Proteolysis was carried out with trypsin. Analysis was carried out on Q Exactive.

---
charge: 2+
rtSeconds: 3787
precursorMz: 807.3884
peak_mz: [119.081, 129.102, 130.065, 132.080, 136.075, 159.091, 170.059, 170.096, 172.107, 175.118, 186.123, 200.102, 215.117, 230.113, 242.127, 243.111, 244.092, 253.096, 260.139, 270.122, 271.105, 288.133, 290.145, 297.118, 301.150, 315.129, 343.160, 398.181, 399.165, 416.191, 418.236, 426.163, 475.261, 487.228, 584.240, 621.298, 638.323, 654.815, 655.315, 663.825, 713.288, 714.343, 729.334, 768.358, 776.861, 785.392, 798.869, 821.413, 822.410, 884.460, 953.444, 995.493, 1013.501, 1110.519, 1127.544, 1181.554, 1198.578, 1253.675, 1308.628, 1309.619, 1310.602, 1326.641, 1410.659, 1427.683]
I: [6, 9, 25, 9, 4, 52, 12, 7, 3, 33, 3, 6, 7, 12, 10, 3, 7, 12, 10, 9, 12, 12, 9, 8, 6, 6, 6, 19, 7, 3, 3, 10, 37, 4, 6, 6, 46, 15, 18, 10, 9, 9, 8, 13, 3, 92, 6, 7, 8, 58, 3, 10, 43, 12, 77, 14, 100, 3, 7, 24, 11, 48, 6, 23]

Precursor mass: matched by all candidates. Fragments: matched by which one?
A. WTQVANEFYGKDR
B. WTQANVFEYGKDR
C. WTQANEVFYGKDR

WTQANEVFYGKDR, listed as C. Ion matches (b and y): 13 for A, 15 for B and 17 for C.

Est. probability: 0.99
What each peak is: 1198.578 = y10 | 785.392 = y6 | 1127.544 = y9 | 884.460 = y7 | 159.091 = Imm-W | 1326.641 = y11 | 638.323 = y5 | 1013.501 = y8 | 475.261 = y4 | 175.118 = y1 | 1309.619 = y11-NH3 | 1427.683 = y12 | 398.181 = b3-H2O | 655.315 = y11-NH3²⁺ | 654.815 = y11-H2O²⁺ | 1181.554 = y10-NH3 | 768.358 = y6-NH3 | 1110.519 = y9-NH3 | 230.113 = internal TQ | 288.133 = b2 | 260.139 = a2 | 663.825 = y11²⁺ | 995.493 = y8-H2O | 714.343 = y12²⁺ | 290.145 = y2 | 270.122 = b2-H2O | 713.288 = b6-NH3 | 297.118 = internal ANE-H2O | 244.092 = internal NE | 399.165 = b3-NH3 | 1308.628 = y11-H2O | 798.869 = precursor-NH3²⁺ | 301.150 = internal TQA | 1410.659 = y12-NH3 | 343.160 = internal NEV | 621.298 = y5-NH3 | 200.102 = internal QA | 315.129 = internal ANE | 584.240 = b5-NH3 | 136.075 = Imm-Y | 487.228 = b4 | 418.236 = y3 | 172.107 = internal QA-CO | 416.191 = b3 | 186.123 = internal GK